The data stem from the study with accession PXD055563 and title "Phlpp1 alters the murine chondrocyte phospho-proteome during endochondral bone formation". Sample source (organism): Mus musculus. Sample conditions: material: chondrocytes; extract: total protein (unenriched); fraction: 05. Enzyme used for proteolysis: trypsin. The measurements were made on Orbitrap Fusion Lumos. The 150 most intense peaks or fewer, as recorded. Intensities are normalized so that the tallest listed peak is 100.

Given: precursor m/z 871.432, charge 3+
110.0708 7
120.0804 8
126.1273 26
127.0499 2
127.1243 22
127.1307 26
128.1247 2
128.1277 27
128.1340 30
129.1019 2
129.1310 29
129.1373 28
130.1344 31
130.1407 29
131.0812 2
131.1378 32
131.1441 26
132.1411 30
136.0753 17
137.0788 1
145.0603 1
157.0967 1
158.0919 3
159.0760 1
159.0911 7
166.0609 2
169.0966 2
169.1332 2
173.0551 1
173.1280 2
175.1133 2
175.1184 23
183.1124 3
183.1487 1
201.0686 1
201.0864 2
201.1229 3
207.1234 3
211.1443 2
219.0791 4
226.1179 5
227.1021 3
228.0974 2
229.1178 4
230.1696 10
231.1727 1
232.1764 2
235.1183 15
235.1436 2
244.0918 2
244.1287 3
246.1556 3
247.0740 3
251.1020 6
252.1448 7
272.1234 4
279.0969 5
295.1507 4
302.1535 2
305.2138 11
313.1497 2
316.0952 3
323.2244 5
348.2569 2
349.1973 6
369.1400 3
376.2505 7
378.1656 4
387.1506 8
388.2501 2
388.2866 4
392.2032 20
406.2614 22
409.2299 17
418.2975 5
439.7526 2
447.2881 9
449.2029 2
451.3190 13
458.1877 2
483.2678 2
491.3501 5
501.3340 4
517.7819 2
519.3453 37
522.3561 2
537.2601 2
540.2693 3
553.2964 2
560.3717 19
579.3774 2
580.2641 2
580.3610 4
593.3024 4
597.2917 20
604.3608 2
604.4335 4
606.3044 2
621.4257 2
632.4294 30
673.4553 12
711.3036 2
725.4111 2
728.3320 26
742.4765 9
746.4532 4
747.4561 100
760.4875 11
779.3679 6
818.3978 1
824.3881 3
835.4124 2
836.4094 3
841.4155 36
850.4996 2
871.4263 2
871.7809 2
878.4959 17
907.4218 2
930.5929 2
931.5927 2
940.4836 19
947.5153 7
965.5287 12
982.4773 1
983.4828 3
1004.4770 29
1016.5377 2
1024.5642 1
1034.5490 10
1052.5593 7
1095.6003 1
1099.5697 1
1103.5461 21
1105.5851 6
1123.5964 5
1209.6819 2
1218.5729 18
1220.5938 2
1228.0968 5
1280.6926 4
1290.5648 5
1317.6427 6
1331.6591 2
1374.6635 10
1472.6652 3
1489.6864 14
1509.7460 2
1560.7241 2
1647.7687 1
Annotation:
| m/z | ion |
|---|---|
| 175.1184 | y1 +R |
| 409.2299 | y3 +PH |
| 540.2693 | y4 +M |
| 597.2917 | y5 +G |
| 728.3320 | y6 +M |
| 841.4155 | y7 +I |
| 940.4836 | y8 +V |
| 1103.5461 | y9 +Y |
| 1218.5729 | y10 +D |
| 1317.6427 | y11 +V |
| 1374.6635 | y12 +G |
| 1489.6864 | y13 +N[+0.9840] |
| 1560.7241 | y14 +A |
| 1647.7687 | y15 +S |
| 824.3881 | y15++ |
| 406.2614 | b1 +[+304.2071]-T |
| 519.3453 | b2 +I |
| 632.4294 | b3 +I |
| 747.4561 | b4 +D |
| 878.4959 | b5 +M |
| 965.5287 | b6 +S |
| 1052.5593 | b7 +S |
| 1123.5964 | b8 +A |
| 1509.7460 | b12 |
| 158.0919 | y1-NH3 |
| 295.1507 | y2-NH3 |
| 392.2032 | y3-NH3 |
| 580.2641 | y5-NH3 |
| 711.3036 | y6-NH3 |
| 1472.6652 | y13-NH3 |
| 501.3340 | b2-H2O |
| 947.5153 | b6-H2O |
| 1034.5490 | b7-H2O |
| 1105.5851 | b8-H2O |
| 491.3501 | a2 |
| 604.4335 | a3 |
| 850.4996 | a5 |
| 1024.5642 | a7 |
| 1095.6003 | a8 |
| 871.4263 | precursor+++ |
| 129.1019 | int(GV-CO) |
| 131.0812 | int(SA-CO) |
| 145.0603 | int(N[+0.9840]G-CO) |
| 157.0967 | int(GV) |
| 159.0760 | int(SA) |
| 173.0551 | int(N[+0.9840]G) |
| 201.0686 | int(MS-H2O) |
| 201.1229 | int(ID-CO) |
| 207.1234 | int(PH-CO) |
| 219.0791 | int(MS) |
| 229.1178 | int(ID) |
| 235.1183 | int(PH) |
| 244.0918 | int(AN[+0.9840]G) |
| 247.0740 | int(DM) |
| 251.1020 | int(DY-CO) |
| 272.1234 | int(N[+0.9840]GV) |
| 279.0969 | int(DY) |
| 302.1535 | int(IMG) |
| 378.1656 | int(VDY) |
| 387.1506 | int(N[+0.9840]GVD) |
| 110.0708 | imm. H |
| 136.0753 | imm. Y |
| 305.2138 | tag ion |
| 126.1273 | reporter ion |
| 127.1243 | reporter ion |
| 127.1307 | reporter ion |
| 128.1247 | reporter ion |
| 128.1277 | reporter ion |
| 128.1340 | reporter ion |
| 129.1310 | reporter ion |
| 129.1373 | reporter ion |
| 130.1344 | reporter ion |
| 130.1407 | reporter ion |
| 131.1378 | reporter ion |
| 131.1441 | reporter ion |
| 132.1411 | reporter ion |
| 137.0788 | imm. Y M+1 |
Peptide matches:
1. [+304.2071]-TIIDMSSAN[+0.9840]GVDYVIMGMPHR (prob. 99%)
PTMs: a TMTpro tag on the N-terminus and deamidation on N9; Chemical formula: C106[13C]7H183N27[15N]2O35S3; Calculated monoisotopic mass: 2611.2769 Da; Cleavages seen: 19 of 20; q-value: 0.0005; Taxon: Mus musculus